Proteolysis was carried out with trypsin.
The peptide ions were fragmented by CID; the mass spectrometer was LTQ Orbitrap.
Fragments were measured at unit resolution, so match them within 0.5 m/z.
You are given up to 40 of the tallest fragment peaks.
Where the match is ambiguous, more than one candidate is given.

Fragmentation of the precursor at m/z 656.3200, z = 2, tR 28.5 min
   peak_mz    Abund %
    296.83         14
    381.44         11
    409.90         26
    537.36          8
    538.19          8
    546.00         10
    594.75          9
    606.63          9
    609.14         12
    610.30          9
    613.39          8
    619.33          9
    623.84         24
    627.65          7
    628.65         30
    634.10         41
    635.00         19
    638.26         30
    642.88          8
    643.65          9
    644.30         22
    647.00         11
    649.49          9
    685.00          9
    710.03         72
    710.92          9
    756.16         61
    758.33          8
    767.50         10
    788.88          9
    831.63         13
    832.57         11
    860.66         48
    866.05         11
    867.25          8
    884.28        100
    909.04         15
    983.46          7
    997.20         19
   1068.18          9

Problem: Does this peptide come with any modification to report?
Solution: Yes. To be listed: oxidation on M7.

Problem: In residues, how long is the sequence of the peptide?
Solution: 11 amino acid residues.

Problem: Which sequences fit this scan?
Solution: {"ENAIQFM[+15.9949]DSLK": "99%"}

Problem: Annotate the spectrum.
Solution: 609.14 y5, 756.16 y6, 884.28 y7, 997.20 y8, 1068.18 y9, 296.83 b3-H2O, 409.90 b4-H2O, 647.00 parent-H2O²⁺

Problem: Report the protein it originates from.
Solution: O-acetylhomoserine (Thiol)-lyase (C8U37_101176, A0A2T5IR78), residues 347 to 357.